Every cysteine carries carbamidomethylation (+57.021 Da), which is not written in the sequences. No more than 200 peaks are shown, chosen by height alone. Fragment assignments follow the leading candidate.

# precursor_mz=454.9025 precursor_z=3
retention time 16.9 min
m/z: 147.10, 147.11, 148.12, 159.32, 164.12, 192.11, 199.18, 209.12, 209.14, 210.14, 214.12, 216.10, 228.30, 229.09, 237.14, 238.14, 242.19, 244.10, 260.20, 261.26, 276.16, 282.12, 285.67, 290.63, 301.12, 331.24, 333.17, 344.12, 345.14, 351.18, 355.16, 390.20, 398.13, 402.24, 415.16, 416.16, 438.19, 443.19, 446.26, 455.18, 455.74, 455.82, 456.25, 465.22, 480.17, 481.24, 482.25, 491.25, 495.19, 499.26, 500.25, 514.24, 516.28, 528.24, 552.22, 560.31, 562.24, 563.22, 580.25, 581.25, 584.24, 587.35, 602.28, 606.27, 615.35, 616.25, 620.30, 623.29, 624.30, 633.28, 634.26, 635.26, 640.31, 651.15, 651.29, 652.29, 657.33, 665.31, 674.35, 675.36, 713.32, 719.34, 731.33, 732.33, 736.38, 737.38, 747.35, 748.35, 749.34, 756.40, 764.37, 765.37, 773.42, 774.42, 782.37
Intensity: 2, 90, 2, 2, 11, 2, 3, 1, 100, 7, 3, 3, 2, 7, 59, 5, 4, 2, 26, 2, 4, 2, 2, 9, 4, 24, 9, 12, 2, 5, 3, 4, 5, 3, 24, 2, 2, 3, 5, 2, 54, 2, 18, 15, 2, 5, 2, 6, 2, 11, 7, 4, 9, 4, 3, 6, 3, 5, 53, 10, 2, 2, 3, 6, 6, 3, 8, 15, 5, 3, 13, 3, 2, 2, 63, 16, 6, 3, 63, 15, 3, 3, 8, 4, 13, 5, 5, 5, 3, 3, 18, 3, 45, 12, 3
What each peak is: 147.11 is y1; 276.16 is y2; 390.20 is y3; 491.25 is y4; 620.30 is y5; 481.24 is y8²⁺; 402.24 is b4; 516.28 is b5; 615.35 is b6; 602.28 is y5-H2O; 731.33 is y6-NH3; 499.26 is b5-NH3; 587.35 is a6; 148.12 is y1 13C; 500.25 is b5-NH3 13C; 732.33 is y6-NH3 13C
ID: KVSSNVQETNEK, 0.99
Modified residues: none
Monoisotopic mass: 1361.6787 Da
Share of listed intensity explained: 16%
Backbone bonds with an ion: 8 of 11
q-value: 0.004
Looks chimeric with: HVNNDALK [z=2] - 237.14 is b2; 260.20 is y2; 331.24 is y3; 351.18 is b3; 446.26 is y4; 465.22 is b4; 560.31 is y5; 580.25 is b5; 651.29 is b6; 674.35 is y6; 764.37 is b7; 773.42 is y7

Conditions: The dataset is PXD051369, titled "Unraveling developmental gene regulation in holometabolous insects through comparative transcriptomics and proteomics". In terms of species, the sample is from Bombyx mori. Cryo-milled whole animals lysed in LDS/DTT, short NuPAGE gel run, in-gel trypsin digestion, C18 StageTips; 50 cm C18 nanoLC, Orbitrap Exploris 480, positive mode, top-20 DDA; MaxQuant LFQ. The protease here was trypsin. Fragmentation: HCD; instrument: Orbitrap Exploris 480.